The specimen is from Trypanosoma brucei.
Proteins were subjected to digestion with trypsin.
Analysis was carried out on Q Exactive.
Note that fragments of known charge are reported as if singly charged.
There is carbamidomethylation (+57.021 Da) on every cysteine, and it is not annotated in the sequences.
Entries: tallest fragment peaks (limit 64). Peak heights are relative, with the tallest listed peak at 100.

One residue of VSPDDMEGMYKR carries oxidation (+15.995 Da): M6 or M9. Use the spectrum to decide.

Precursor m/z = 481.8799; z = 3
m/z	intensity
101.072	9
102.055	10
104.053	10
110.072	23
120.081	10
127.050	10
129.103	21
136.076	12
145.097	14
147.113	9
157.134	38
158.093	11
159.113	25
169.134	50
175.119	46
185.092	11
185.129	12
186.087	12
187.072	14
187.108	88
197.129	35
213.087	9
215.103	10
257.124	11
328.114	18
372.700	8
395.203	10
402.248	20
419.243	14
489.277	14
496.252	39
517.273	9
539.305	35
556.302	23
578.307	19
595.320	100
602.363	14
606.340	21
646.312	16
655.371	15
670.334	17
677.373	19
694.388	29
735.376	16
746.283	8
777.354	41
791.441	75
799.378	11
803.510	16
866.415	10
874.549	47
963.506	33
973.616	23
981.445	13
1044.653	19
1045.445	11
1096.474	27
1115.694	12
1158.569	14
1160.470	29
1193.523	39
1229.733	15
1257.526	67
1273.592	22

The fragment evidence, y5 at 670.334 and y6 at 799.378, agrees with M9 but not with M6. M9 is the modified position, so the peptide reads VSPDDMEGM(+15.99)YKR.

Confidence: 0.99
Explained peaks:
175.119  y1
670.334  y5
799.378  y6
1045.445  y8
1160.470  y9
1257.526  y10
187.108  b2
158.093  y1-NH3
606.340  y5-CH4SO
735.376  y6-CH4SO
866.415  y7-CH4SO
981.445  y8-CH4SO
1096.474  y9-CH4SO
1193.523  y10-CH4SO
159.113  a2
328.114  PDD internal
102.055  imm(E)
104.053  imm(M)
136.076  imm(Y)